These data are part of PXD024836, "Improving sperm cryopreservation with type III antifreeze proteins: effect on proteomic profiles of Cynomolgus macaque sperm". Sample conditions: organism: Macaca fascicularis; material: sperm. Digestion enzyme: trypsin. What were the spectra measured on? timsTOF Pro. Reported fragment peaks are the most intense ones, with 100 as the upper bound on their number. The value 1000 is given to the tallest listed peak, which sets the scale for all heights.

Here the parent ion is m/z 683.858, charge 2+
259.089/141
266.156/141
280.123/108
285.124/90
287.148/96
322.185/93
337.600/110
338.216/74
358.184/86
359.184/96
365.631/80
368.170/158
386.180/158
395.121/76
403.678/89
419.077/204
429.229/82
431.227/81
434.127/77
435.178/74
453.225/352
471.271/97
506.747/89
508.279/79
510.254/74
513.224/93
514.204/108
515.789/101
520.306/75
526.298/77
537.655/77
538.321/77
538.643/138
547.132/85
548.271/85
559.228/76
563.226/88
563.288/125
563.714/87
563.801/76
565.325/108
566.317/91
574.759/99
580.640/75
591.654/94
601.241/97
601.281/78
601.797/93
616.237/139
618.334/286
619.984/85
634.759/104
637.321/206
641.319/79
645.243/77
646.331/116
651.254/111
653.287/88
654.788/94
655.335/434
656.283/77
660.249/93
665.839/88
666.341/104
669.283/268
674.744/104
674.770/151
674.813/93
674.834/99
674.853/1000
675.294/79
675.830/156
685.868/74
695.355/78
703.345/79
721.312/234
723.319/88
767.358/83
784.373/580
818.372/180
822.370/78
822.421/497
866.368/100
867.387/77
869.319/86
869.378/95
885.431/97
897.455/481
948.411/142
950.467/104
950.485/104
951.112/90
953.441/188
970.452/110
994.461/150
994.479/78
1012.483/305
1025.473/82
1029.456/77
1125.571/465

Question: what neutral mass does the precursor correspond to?
1365.701 Da. Working: subtract the proton mass 1.00728 from the m/z, then multiply by 2.

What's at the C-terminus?
Lysine, written K.

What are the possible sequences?
QILDLEEEIHK
ID confidence: very strong
Alternatives: none found

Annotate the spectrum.
526.30 → y4
655.34 → y5
784.37 → y6
897.46 → y7
1012.48 → y8
506.75 → y8 2+
1125.57 → y9
563.29 → y9 2+
970.45 → b8
508.28 → y4-H2O
637.32 → y5-H2O
767.36 → y6-NH3
994.48 → y8-H2O
453.23 → b4-NH3
565.33 → b5-H2O
566.32 → b5-NH3
695.36 → b6-NH3
953.44 → b8-NH3
601.80 → b10-H2O 2+
674.85 → p-H2O 2+

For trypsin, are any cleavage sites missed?
No.